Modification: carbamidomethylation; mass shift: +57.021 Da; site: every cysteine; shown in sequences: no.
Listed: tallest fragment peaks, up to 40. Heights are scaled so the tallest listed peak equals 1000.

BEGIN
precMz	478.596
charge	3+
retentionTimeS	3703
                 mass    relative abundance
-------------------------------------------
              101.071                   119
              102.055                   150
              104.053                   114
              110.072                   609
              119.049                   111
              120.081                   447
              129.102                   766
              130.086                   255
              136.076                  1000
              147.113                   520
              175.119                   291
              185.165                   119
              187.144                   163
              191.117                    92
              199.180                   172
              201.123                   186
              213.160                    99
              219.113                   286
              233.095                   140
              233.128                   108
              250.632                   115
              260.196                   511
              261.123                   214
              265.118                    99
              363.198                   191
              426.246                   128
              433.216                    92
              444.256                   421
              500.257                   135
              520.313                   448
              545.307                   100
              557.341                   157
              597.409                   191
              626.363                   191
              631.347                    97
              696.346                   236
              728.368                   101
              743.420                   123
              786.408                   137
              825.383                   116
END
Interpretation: SRVTLS[+27.9949]NQPYIK [75%]
Labelled peaks:
* 101.071 = immonium Q
* 129.102 = y1-H2O
* 130.086 = y1-NH3
* 136.076 = immonium Y
* 147.113 = y1
* 260.196 = y2
* 426.246 = b4-H2O
* 444.256 = b4
* 520.313 = y4
* 557.341 = b5
* 631.347 = y5-NH3
* 786.408 = b7

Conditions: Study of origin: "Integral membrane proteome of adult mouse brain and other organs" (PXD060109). The sample comes from Mus musculus. Sample conditions: genotype: wild type; material: forebrain; extract: integral membrane fraction (carbonate-extracted); time: adult. Protein cleavage by trypsin.